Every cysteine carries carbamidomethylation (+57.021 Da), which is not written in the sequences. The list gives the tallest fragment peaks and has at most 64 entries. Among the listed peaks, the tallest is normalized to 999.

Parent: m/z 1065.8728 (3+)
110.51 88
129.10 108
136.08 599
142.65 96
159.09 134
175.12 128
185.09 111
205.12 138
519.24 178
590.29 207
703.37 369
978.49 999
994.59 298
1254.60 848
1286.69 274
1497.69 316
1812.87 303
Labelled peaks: 175.12 = y1, 519.24 = y4, 590.29 = y5, 703.37 = y6, 978.49 = y9, 1254.60 = y11, 1497.69 = y13, 994.59 = b10, 185.09 = int. PS, 136.08 = immonium Y
Sequences that fit:
1) KGPSVLGIIEYQVQGENEFEGAFIATNER: highly likely
Modified residues: none
Formula: C142H219N37O47
Calculated mass: 3194.5884 Da
Share of listed intensity explained: 78%
Residues whose order the peaks leave open: K1-E10, Y11-E16, N17-E18, F19-E20, G21-F23, T26-E28

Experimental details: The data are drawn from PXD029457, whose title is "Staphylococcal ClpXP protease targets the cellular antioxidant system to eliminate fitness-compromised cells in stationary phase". Taxonomy: Staphylococcus aureus. Protease for the digest: trypsin. These spectra were measured on Orbitrap Fusion Lumos.